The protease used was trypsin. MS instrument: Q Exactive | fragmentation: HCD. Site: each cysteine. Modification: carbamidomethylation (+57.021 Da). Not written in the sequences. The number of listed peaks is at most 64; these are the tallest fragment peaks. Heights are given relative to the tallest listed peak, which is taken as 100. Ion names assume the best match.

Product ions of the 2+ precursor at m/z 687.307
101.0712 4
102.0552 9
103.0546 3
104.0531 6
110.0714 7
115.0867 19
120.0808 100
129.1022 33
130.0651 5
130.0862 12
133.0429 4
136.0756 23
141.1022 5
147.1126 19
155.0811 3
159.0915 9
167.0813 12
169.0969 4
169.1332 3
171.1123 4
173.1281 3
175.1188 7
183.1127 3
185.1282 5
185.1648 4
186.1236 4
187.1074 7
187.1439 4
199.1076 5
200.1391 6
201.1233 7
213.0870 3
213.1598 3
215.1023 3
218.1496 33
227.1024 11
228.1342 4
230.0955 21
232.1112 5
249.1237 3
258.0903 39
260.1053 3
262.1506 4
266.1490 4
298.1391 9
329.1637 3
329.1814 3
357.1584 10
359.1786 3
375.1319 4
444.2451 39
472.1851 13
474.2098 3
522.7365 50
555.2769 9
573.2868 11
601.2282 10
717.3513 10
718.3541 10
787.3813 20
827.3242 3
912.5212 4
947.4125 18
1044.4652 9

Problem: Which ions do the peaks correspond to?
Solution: 147.1126 (y1); 218.1496 (y2); 444.2451 (y4); 573.2868 (y5); 787.3813 (y7); 947.4125 (y8); 474.2098 (y8²⁺); 1044.4652 (y9); 522.7365 (y9²⁺); 129.1022 (y1-H2O); 130.0862 (y1-NH3); 200.1391 (y2-H2O); 201.1233 (y2-NH3); 329.1814 (y3-H2O); 555.2769 (y5-H2O); 155.0811 (a2); 187.1074 (int(VD-CO)); 199.1076 (int(EP-CO)); 215.1023 (int(VD)); 227.1024 (int(EP)); 230.0955 (int(PC-CO)); 232.1112 (int(CV-CO)); 258.0903 (int(PC)); 260.1053 (int(CV)); 298.1391 (int(PEA)); 357.1584 (int(PCV)); 375.1319 (int(CVD)); 472.1851 (int(PCVD)); 601.2282 (int(PCVDE)); 101.0712 (immonium Q); 102.0552 (immonium E); 120.0808 (immonium F); 133.0429 (immonium C(cam))

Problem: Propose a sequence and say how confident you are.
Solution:
- [Gln->pyro-Glu]-QAFPCVDEPEAK - 0.99

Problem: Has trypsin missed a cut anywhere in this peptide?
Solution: Zero.